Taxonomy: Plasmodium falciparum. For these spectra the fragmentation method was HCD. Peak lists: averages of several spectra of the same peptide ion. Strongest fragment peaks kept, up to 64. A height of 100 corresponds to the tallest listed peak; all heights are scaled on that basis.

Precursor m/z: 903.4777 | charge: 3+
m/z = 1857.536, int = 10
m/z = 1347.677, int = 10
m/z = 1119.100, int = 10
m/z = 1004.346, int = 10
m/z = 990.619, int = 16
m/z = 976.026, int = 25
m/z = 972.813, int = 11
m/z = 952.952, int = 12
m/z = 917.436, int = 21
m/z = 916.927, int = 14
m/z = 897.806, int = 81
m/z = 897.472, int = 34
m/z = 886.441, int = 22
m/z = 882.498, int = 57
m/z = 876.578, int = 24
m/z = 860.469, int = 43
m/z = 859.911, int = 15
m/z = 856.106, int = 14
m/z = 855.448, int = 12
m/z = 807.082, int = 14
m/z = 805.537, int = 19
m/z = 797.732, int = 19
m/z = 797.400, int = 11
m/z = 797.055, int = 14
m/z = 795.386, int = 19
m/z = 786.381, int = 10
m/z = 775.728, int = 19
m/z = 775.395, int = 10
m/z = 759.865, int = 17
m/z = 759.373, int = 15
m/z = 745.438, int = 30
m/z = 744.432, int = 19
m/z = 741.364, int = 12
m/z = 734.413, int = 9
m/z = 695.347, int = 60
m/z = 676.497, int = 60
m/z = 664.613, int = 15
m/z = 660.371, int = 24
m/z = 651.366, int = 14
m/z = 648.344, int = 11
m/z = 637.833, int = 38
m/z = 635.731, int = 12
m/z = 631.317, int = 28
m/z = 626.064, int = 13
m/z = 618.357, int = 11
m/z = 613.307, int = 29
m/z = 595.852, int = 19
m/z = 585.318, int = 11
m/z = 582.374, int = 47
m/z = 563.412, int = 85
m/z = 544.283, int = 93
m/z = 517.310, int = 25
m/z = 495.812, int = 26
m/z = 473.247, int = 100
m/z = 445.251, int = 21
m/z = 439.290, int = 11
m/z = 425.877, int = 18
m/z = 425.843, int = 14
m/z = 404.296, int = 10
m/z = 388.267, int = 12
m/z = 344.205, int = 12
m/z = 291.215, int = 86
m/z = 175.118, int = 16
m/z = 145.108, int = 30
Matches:
#1 (itraq4)-AQEASQGEGK(itraq4)DEAENAELK(itraq4)K(itraq4) (prob. 99%)
Modifications: an iTRAQ 4-plex tag on the N-terminus, an iTRAQ 4-plex tag on K10, an iTRAQ 4-plex tag on K19 and an iTRAQ 4-plex tag on K20
Theoretical neutral mass: 2707.4112 Da
Bond coverage: 16 of 19
Assignments: 145.108: cleaved tag, 291.215: y1, 344.205: b2, 445.251: a3, 473.247: b3, 495.812: y6^2+, 544.283: b4, 563.412: y2, 595.852: y8^2+, 613.307: b5-H2O, 631.317: b5, 637.833: b10^2+, 651.366: y9-H2O^2+, 660.371: y9^2+, 676.497: y3, 695.347: b11^2+, 741.364: b6-H2O, 759.373: b6, 759.865: b12^2+, 786.381: b13-H2O^2+, 795.386: b13^2+, 805.537: y4, 859.911: b14^2+, 876.578: y5, 882.498: y12^2+, 897.472: precursor-H2O^3+, 897.806: precursor-NH3^3+, 916.927: b15^2+, 917.436: b15^2+ M+1, 990.619: y6